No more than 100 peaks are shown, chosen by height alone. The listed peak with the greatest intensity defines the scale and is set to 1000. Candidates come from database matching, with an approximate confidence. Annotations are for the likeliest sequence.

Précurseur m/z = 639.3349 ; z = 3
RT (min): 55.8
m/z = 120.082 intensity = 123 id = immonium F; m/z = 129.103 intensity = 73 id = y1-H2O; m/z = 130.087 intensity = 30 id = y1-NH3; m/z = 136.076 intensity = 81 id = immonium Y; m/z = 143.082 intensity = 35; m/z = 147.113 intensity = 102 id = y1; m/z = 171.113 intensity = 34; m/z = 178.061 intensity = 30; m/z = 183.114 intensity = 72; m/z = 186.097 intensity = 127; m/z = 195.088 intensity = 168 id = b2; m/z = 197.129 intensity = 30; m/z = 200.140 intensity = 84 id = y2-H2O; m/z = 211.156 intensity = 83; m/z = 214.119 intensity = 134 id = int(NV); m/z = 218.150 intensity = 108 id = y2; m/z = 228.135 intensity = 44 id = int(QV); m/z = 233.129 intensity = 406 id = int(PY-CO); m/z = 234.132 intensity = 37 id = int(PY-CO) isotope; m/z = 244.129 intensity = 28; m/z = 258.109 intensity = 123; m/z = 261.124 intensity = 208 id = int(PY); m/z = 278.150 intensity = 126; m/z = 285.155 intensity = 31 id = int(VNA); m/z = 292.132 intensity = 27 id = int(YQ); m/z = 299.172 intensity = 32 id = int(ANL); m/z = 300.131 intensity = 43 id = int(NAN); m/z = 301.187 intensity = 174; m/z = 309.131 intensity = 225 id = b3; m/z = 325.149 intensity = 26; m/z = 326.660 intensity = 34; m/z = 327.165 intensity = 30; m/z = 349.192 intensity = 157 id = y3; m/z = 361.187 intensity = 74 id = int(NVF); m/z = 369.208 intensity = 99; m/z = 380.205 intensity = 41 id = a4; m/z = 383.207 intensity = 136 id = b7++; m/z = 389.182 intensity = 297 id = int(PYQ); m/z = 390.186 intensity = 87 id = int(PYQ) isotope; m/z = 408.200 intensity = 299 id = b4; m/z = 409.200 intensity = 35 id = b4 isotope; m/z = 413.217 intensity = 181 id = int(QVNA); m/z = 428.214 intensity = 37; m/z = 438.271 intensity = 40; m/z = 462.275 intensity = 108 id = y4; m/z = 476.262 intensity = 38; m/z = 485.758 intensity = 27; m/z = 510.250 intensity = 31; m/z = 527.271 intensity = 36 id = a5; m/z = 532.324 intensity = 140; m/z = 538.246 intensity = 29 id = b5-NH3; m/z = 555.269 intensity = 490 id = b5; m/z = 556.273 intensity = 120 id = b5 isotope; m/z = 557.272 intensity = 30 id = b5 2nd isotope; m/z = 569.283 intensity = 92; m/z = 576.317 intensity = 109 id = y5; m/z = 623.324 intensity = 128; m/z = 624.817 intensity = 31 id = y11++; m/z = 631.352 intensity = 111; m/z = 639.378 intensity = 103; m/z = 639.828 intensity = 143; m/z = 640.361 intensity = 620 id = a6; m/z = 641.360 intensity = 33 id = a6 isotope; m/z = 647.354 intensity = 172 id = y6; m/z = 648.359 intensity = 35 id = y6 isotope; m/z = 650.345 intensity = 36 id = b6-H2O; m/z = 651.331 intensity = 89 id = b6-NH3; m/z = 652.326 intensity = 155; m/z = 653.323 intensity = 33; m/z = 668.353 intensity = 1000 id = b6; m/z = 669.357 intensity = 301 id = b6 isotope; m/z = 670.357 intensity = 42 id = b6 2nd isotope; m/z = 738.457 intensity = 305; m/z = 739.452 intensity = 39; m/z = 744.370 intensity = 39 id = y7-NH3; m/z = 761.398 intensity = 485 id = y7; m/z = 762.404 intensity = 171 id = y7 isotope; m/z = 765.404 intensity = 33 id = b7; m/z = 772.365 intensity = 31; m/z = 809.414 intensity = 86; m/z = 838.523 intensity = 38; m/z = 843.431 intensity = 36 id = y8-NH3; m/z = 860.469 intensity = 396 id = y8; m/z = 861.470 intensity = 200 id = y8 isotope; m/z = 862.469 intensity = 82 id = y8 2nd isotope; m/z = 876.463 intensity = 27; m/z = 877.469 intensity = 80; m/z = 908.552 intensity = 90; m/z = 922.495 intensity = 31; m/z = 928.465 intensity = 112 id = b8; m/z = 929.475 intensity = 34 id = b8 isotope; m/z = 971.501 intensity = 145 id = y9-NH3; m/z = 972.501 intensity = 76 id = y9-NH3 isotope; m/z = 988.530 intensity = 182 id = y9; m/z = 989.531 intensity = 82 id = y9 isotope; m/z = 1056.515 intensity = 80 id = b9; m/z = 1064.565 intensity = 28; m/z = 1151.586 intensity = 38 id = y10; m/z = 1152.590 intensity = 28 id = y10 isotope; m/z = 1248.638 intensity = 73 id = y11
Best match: GHNVFIPYQVNANLMAK
How sure: firm
Precursor mass error: +2.8 ppm
Backbone bonds with an ion: 15 of 16
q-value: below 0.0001
Protein match: Ornithine carbamoyltransferase (argF, Q57F56)
Residues: 239-255
Protein's organism: Brucella abortus
Measured neutral mass: 1914.983 Da
Stretches of unproven order: G1-H2

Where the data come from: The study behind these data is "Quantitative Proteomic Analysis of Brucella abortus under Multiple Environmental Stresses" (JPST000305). Organism: Brucella abortus. Brucella abortus was exposed for 3 h to seven single stresses (serum, nutrient starvation, acid/heat/salt/osmotic, peroxide/nitric oxide, oxygen deficiency, iron limitation, polymyxin B) and a combined multi-stress, then compared with a control grown in tryptic soy broth. Label-free proteomics quantified the proteome changes, with two biological and two technical replicates per condition. The sample: strain: 104-M; material: cells. Protease: trypsin. Acquired on Q Exactive.